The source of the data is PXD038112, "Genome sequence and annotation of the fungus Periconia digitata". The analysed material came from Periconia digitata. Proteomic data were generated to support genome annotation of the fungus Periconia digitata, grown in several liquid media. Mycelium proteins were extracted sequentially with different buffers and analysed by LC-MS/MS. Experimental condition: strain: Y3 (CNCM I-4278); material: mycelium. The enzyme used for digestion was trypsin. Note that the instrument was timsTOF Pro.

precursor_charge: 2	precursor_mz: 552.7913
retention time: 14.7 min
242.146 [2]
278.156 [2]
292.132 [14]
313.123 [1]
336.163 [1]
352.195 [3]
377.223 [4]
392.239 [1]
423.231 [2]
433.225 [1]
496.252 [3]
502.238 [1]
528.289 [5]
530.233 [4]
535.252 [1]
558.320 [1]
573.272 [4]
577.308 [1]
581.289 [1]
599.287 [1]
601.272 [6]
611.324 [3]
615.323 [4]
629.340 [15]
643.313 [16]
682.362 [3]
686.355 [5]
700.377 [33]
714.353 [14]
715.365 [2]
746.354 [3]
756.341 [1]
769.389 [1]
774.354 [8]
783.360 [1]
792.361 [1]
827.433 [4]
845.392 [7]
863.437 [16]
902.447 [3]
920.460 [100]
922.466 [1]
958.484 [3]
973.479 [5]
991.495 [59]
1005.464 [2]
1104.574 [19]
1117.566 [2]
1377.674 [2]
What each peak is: b3+ at 242.146 | y2+ at 278.156 | int(THL) at 352.195 | int(ATHL) at 423.231 | y9++ at 496.252 | y4+ at 528.289 | y5-H2O+ at 611.324 | y5+ at 629.340 | y6-H2O+ at 682.362 | a7+ at 686.355 | y6+ at 700.377 | b7+ at 714.353 | b8+ at 827.433 | y7+ at 863.437 | y8-H2O+ at 902.447 | y8+ at 920.460 | b9+ at 958.484 | y9-H2O+ at 973.479 | y9+ at 991.495 | p+ at 1104.574
Top hit: IAGYATHLMK - 99%
PTMs: none; Mass error: -10.6 ppm; Bonds covered: 9 of 9; Species: Periconia digitata; Precursor neutral mass: 1103.568 Da; Order not fixed by the main ion series: none